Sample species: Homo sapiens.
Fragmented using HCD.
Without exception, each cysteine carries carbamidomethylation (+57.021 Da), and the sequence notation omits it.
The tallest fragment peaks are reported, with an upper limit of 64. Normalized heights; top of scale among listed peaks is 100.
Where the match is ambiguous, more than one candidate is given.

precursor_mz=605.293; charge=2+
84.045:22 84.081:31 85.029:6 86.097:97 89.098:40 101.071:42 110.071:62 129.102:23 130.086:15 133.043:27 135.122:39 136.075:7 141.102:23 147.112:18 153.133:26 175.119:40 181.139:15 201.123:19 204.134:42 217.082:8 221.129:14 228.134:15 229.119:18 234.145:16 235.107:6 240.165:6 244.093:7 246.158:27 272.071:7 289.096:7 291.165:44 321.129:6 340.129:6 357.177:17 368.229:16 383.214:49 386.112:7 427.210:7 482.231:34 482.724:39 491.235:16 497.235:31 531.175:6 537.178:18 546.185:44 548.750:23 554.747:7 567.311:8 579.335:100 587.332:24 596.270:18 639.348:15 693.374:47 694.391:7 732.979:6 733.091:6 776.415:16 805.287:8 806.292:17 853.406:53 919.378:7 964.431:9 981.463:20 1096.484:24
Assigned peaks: y1 +R 175.119, y2 +A 246.158, y3 +H 383.214, y5 +PV 579.335, y6 +N 693.374, y7 +C 853.406, y7^2 427.210, y8 +Q 981.463, y8^2 491.235, y9 +D 1096.484, y9^2 548.750, b2 +ID 229.119, b3 +Q 357.177, b8 964.431, b8^2 482.724, a2 201.123, DQ internal 244.093, QC internal 289.096, immonium Q-NH3 84.045, immonium L/I 86.097, immonium Q 101.071, immonium H 110.071, immonium C(cam) 133.043
Best hit: IDQCNPVHAR 99%
Modifications: only the fixed ones
Formula: C49H80N18O16S
Calculated monoisotopic mass: 1208.5720 Da
Intensity explained: 52%
Bonds covered: 8 of 9
Protein match: Protein cornichon homolog 3 (CNIH3, Q8TBE1)
Measured neutral mass: 1208.571 Da
Order taken from the database: P6-V7